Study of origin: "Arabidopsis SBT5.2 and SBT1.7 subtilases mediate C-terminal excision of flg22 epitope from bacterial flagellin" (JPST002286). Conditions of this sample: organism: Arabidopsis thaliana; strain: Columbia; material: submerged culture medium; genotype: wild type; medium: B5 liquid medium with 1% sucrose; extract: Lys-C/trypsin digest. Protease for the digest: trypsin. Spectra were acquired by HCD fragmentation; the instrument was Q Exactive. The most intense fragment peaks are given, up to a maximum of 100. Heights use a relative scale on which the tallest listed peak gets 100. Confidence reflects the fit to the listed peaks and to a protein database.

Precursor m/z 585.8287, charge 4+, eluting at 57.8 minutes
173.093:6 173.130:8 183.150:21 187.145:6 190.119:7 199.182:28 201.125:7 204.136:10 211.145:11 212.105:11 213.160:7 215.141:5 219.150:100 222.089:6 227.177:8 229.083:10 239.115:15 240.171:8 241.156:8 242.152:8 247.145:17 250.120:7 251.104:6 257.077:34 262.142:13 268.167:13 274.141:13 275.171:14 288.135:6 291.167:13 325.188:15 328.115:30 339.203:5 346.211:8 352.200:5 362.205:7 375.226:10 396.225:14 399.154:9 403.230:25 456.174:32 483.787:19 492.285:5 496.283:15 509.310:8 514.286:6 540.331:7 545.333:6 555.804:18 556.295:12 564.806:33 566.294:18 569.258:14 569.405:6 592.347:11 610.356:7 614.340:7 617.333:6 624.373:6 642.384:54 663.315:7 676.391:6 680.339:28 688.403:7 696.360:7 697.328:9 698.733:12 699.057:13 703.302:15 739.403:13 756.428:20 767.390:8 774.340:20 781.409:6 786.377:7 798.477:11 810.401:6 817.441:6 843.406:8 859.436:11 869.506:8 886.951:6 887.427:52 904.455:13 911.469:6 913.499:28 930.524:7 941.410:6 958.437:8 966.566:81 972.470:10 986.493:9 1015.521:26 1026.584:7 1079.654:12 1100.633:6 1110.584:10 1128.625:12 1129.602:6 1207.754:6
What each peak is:
* 262.142 = y2+
* 375.226 = y3+
* 545.333 = y5+
* 642.384 = y6+
* 756.428 = y7+
* 869.506 = y8+
* 966.566 = y9+
* 483.787 = y9++
* 1079.654 = y10+
* 540.331 = y10++
* 1207.754 = y11+
* 698.733 = y20+++
* 247.145 = b2+
* 624.373 = y6-H2O+
* 739.403 = y7-NH3+
* 219.150 = a2+
* 325.188 = internal PLN
* 496.283 = internal PGILD
* 592.347 = internal PLNPGI
Top candidate: FVTGTDRGDAIKLPLNPGILDK
Certainty: 90%
Lower-ranked matches: none close
Mods: none
Chemical formula: C105H174N28O32
Calculated monoisotopic mass: 2339.2849 Da
Matched intensity: 31%
Protein match: DUF3108 domain-containing protein (PSPTO_1698, Q885Y3)
Residues whose order the peaks leave open: F1-V2, T3-I11, G18-I19, D21-K22
Probably mixed in: GPIQITWNYNYGAAGK (3+, m/z 584.96): y2+ 204.136, b3+ 268.167, y3+ 275.171, y4+ 346.211, b4+ 396.225, y5+ 403.230, b5+ 509.310, y6+ 566.294, b6+ 610.356, y7+ 680.339, y8+ 843.406